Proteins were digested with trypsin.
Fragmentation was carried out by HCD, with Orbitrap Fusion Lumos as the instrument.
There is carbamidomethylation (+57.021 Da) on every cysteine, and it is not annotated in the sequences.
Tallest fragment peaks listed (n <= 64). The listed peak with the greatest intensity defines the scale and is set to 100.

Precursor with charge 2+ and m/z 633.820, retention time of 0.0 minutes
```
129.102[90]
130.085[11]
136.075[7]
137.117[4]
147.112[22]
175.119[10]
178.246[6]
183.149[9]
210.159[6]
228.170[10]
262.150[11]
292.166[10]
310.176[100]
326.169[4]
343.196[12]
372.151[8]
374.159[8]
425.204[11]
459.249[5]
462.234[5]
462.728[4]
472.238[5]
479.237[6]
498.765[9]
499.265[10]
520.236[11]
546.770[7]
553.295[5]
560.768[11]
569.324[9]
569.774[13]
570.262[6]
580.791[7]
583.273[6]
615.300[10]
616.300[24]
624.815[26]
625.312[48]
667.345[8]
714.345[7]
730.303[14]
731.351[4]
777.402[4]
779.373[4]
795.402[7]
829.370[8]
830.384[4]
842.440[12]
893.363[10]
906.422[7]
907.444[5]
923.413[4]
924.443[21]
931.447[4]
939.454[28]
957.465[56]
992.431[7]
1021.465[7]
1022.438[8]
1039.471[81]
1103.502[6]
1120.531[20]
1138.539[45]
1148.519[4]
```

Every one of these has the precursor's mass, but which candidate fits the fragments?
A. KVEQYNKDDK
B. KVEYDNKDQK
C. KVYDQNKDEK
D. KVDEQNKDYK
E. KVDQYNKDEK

D

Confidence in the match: near certain
Labelled peaks:
mz,ion
310.176,y2
129.102,y1-H2O
1039.471,y8
957.465,b8
625.312,precursor-NH3 2+
1138.539,y9
939.454,b8-H2O
624.815,precursor-H2O 2+
147.112,y1
924.443,y7
1120.531,b9
569.774,y9 2+
842.440,b7
343.196,b3
130.085,y1-NH3
425.204,y3
520.236,y8 2+
560.768,b9 2+
228.170,b2
292.166,y2-H2O
1022.438,y8-NH3
667.345,y5
372.151,internal-EQN
795.402,y6
714.345,b6
1021.465,y8-H2O
136.075,immonium Y
906.422,y7-H2O
1103.502,b9-NH3
210.159,b2-H2O
479.237,b8 2+
583.273,b5-NH3
472.238,b4
553.295,y4
777.402,y6-H2O
326.169,b3-NH3
462.728,y7 2+